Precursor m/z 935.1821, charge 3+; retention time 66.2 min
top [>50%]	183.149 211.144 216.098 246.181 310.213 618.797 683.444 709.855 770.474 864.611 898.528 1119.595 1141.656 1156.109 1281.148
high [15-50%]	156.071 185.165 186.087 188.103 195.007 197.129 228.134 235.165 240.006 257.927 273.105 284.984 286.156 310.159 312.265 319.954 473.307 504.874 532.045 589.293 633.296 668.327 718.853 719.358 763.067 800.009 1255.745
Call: [+57.0215]-SAFGNVNRWFVTILNQKQVQAVVK (confidence 0.35)
Annotated peaks: y2 = 246.181, y10 = 1141.656, b2 = 216.098, b6 = 633.296, b10²⁺ = 618.797, b11²⁺ = 668.327, b12²⁺ = 718.853, b12-H2O²⁺ = 709.855, a2 = 188.103, b12²⁺ isotope = 719.358

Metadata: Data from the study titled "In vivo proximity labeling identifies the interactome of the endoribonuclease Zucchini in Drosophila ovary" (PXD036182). Sample: Drosophila melanogaster. The sample: material: ovary; extract: streptavidin-enriched biotinylated peptides. Peptides were generated by digestion with trypsin. Instrument: Orbitrap Eclipse (fragmentation by HCD).